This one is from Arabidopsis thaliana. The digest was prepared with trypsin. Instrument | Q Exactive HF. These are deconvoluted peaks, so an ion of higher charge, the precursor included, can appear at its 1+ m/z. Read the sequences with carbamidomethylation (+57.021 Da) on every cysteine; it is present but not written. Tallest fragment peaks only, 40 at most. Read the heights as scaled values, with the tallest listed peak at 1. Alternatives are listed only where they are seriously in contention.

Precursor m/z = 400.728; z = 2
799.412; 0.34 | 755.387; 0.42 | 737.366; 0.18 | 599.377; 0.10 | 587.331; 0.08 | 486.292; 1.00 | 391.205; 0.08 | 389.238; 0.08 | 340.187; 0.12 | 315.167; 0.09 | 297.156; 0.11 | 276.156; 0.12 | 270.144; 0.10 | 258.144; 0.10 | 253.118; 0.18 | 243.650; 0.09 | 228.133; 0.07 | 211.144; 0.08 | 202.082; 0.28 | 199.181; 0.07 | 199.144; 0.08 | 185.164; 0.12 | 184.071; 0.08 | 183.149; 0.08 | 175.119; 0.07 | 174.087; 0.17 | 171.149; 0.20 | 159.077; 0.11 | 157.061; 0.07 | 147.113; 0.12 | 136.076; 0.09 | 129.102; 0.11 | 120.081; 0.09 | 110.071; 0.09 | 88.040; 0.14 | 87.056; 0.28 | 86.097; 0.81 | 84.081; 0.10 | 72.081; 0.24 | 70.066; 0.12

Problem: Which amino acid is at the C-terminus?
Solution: K, that is, lysine.

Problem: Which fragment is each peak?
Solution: {"y1 +K": 147.113, "y2 +E": 276.156, "y3 +L": 389.238, "y4 +P": 486.292, "y4^2": 243.650, "y5 +I": 599.377, "b2 +NS": 202.082, "b3 +I": 315.167, "y1-18": 129.102, "y2-18": 258.144, "b2-18": 184.071, "b3-18": 297.156, "a1": 87.056, "a2": 174.087, "internal IP-28": 183.149, "internal IP": 211.144, "internal PLE": 340.187, "imm. P": 70.066, "imm. K-17": 84.081, "imm. L/I": 86.097}

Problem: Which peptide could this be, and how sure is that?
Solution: NSIPLEK
Probability correct: 0.99

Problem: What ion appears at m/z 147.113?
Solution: Peak m/z 147.113 -> y1: the last residue (K), charge 1+.

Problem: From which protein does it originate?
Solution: Annexin D1 (ANN1, Q9SYT0), residues 288 to 294 (other genes whose proteins hold it: 2).

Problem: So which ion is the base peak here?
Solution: The peak at m/z 486.292 is y4: the last 4 residues (PLEK), charge 1+.

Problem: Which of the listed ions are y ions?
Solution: y1, y2, y3, y4 and y5.